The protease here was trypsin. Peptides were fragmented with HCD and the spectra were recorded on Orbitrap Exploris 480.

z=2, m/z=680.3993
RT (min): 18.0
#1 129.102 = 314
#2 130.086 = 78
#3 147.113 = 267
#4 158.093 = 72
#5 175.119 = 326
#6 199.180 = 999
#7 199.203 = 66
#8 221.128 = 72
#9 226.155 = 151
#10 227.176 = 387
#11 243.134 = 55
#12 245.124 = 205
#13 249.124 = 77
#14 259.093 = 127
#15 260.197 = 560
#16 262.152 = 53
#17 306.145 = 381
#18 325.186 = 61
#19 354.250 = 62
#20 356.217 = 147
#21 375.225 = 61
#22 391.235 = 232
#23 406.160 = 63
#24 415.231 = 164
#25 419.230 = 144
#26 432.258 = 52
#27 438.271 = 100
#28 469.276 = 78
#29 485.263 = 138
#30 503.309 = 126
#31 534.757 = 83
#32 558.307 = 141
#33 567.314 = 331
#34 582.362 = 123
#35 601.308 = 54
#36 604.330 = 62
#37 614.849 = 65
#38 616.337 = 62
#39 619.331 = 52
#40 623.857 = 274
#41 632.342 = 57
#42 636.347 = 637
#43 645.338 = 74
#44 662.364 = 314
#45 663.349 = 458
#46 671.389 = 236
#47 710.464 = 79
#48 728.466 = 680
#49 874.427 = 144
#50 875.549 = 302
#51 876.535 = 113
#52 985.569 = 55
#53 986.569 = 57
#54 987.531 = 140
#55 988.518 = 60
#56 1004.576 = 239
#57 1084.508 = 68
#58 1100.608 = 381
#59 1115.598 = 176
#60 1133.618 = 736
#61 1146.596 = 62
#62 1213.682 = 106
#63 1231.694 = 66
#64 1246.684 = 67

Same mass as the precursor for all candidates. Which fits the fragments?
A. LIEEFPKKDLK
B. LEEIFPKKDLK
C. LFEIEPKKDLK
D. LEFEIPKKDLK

Best fit: A
Matches among the b and y ions: 15 for A, 13 for B, 9 for C and 10 for D.

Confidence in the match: 99%
Fragment ions:
199.180 a2
1133.618 y9
728.466 y6
260.197 y2
227.176 b2
1100.608 b9
567.314 y9^2
129.102 y1-H2O
623.857 y10^2
147.113 y1
1004.576 y8
671.389 p-H2O^2
1115.598 y9-H2O
226.155 int(PK)
356.217 b3
558.307 y9-H2O^2
485.263 b4
259.093 int(EE)
582.362 int(PKKDL)
1213.682 b10
438.271 y7^2
710.464 y6-H2O
130.086 y1-NH3
469.276 int(PKKD)
614.849 y10-H2O^2
406.160 int(EEF)
354.250 int(PKK)
375.225 y3
986.569 y8-H2O
985.569 b8
243.134 int(IE)